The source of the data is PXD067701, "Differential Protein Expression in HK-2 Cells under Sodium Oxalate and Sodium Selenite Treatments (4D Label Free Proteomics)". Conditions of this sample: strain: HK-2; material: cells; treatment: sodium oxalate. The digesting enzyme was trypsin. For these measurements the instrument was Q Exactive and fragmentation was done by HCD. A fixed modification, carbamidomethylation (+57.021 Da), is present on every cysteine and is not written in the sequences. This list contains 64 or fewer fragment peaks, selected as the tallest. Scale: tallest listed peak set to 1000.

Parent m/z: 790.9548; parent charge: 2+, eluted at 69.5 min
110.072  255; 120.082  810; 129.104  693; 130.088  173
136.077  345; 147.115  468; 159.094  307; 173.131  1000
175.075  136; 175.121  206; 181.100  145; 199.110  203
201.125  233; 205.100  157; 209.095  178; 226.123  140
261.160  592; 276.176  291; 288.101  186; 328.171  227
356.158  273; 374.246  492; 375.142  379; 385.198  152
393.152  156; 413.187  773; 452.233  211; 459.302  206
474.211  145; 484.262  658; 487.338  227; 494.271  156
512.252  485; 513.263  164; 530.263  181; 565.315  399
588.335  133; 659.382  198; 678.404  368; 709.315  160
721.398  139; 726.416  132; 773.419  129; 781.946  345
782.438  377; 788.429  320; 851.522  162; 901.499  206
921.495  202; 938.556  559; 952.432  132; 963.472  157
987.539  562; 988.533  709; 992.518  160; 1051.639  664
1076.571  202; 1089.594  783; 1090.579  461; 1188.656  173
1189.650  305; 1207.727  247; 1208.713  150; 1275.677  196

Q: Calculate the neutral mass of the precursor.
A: (m/z − 1.00728) × 2 = 1579.895 Da.

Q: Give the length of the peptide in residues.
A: Number of residues: 14.

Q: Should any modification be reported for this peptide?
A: No modifications to list.

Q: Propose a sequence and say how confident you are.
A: EPFGVISNHLILNK
P(correct): 99%

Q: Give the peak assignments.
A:
- imm H, 110.07
- imm F, 120.08
- y1-18, 129.10
- y1-17, 130.09
- y1, 147.12
- a2, 199.11
- b2-18, 209.10
- y2, 261.16
- y3, 374.25
- b4-18, 413.19
- int. ISNH, 452.23
- b5-18, 512.25
- b5, 530.26
- parent-18^2, 781.95
- parent-17^2, 782.44
- y7, 851.52
- y8, 938.56
- b9-18, 963.47
- y9, 1051.64
- b10-18, 1076.57
- b11-18, 1189.65
- y11, 1207.73

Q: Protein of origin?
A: Matrin-3 (MATR3, P43243), residues 420 to 433.

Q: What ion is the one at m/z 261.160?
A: m/z 261.160, ion y2, the last 2 residues (NK), charge 1+.